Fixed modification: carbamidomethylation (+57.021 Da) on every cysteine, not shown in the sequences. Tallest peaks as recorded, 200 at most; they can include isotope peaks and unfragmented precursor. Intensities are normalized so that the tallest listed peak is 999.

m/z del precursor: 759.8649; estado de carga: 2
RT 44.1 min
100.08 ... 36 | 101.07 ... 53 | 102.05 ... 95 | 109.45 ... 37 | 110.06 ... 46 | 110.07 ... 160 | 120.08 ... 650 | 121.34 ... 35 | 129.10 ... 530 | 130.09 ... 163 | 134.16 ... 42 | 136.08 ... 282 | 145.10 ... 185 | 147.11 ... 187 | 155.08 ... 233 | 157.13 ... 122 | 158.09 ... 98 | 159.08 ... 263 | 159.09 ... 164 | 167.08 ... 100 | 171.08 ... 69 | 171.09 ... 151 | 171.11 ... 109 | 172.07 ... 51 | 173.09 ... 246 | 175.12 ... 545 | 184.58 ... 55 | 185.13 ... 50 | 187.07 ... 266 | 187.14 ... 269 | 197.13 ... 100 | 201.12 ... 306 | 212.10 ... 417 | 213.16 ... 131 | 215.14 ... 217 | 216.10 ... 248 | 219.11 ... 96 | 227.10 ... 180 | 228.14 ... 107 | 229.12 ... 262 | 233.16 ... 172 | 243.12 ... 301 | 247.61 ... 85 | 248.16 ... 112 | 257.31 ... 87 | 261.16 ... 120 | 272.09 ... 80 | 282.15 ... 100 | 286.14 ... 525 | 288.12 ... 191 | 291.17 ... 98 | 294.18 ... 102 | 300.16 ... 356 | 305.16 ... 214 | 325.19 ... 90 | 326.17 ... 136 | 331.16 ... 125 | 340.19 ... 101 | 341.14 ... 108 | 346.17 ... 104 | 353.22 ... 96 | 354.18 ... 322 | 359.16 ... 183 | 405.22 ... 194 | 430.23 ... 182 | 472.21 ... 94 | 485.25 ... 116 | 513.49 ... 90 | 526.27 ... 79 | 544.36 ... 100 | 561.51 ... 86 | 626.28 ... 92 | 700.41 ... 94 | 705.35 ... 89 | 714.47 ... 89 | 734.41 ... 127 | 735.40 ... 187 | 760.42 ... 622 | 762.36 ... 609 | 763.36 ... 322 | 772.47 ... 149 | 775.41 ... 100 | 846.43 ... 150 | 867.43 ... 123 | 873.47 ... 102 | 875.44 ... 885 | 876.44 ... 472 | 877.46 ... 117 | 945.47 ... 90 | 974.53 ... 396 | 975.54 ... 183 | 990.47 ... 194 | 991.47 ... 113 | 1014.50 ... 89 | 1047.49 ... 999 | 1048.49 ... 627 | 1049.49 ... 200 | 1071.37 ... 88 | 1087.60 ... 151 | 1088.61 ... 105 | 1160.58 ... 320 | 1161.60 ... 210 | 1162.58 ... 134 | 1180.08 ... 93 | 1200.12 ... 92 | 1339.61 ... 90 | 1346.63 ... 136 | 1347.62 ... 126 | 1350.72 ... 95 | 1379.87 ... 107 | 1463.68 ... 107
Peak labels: y(1) +R (175.12) | y(3) +YF (485.25) | y(6) +GGY (762.36) | y(7) +L (875.44) | y(8) +D (990.47) | y(9) +G (1047.49) | y(10) +L (1160.58) | y(12) +GE (1346.63) | b(2) +AT (173.09) | b(4) +GE (359.16) | y(1)-NH3 (158.09) | y(2)-NH3 (305.16) | b(2)-H2O (155.08) | b(3)-H2O (212.10) | b(4)-H2O (341.14) | b(7)-H2O (626.28) | a(2) (145.10) | a(4) (331.16) | internal LGG (228.14) | internal GEL-H2O (282.15) | internal LGD (286.14) | internal TGE (288.12) | internal GEL (300.16) | E immonium (102.05) | F immonium (120.08) | Y immonium (136.08) | y(6) isotope (763.36) | y(7) isotope (876.44) | y(8) isotope (991.47) | y(9) isotope (1048.49) | y(9) 2nd isotope (1049.49)
Leading candidate: ATGELGDLGGYYFR 99%
Modified residues: none; Elemental formula: C69H99N17O22; Measured neutral mass: 1517.715 Da

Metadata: Fragmentation mode: HCD. These are synthetic peptides, not a digest.